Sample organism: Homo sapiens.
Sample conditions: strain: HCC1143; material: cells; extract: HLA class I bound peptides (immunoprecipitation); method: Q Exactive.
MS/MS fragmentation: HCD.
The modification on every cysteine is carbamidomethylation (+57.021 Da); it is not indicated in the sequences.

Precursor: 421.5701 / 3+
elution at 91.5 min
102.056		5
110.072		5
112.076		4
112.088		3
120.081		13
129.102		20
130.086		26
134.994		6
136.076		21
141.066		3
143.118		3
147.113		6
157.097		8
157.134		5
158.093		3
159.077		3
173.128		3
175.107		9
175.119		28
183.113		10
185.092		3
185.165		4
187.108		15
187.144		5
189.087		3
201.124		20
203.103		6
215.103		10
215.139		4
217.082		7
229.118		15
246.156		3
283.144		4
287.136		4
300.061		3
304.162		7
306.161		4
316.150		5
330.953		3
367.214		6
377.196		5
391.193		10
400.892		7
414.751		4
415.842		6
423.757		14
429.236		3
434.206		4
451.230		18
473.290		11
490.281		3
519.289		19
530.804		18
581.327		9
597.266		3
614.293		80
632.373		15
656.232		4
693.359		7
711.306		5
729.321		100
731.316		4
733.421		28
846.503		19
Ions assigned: 175.119 [y(1) +R], 391.193 [y(3) +TD], 519.289 [y(4) +K], 632.373 [y(5) +I], 733.421 [y(6) +T], 367.214 [y(6)(2+)], 846.503 [y(7) +L], 423.757 [y(7)(2+)], 473.290 [y(8)(2+) +V], 530.804 [y(9)(2+) +D], 581.327 [y(10)(2+) +T], 203.103 [b(2) +TT], 158.093 [y(1)-17], 414.751 [y(7)-18(2+)], 185.092 [b(2)-18], 175.107 [a(2)], 316.150 [int TDV], 429.236 [int TDVL], 112.088 [imm(R-17)]
What it could be:
1. TTDVLTIKTDR	99%
Mods: none; Chemical formula: C53H95N15O20; Calculated monoisotopic mass: 1261.6878 Da; Intensity explained: 30%; Protein's organism: Homo sapiens; Residues whose order the peaks leave open: T9-D10